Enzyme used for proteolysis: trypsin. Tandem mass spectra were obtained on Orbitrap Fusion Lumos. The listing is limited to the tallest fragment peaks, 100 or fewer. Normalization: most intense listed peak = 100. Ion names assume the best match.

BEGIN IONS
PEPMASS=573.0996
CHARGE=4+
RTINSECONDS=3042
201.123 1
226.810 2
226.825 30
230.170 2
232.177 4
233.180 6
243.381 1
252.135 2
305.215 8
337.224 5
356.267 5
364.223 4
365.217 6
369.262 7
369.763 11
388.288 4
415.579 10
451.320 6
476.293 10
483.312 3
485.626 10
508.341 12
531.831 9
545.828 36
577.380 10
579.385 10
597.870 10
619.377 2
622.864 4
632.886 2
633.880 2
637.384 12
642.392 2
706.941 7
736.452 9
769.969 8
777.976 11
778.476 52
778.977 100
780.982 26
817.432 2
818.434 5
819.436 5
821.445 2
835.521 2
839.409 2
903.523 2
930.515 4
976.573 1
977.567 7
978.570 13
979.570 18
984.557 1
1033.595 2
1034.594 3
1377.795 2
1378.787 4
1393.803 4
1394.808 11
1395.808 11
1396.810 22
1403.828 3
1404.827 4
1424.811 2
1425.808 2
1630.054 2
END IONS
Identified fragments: {"451.320": "y1 +K[+304.2071]", "508.341": "y2 +G", "637.384": "y3 +E", "736.452": "y4 +V", "835.521": "y5 +V", "545.828": "b4++", "364.223": "b4+++", "622.864": "b6++ +PG", "415.579": "b6+++", "485.626": "b8+++ +PL", "619.377": "y3-H2O", "305.215": "cleaved tag"}
Call: [+304.2071]-SEK[+304.2071]HPGPLVVEGK[+304.2071] - 99%
Formula: C85[13C]21H176N20[15N]6O28
Calculated monoisotopic mass: 2288.3674 Da
Matched intensity: 19%
Backbone bonds with an ion: 7 of 12
Measured neutral mass: 2288.369 Da
Residues whose order the peaks leave open: S1-H4, P5-G6, P7-L8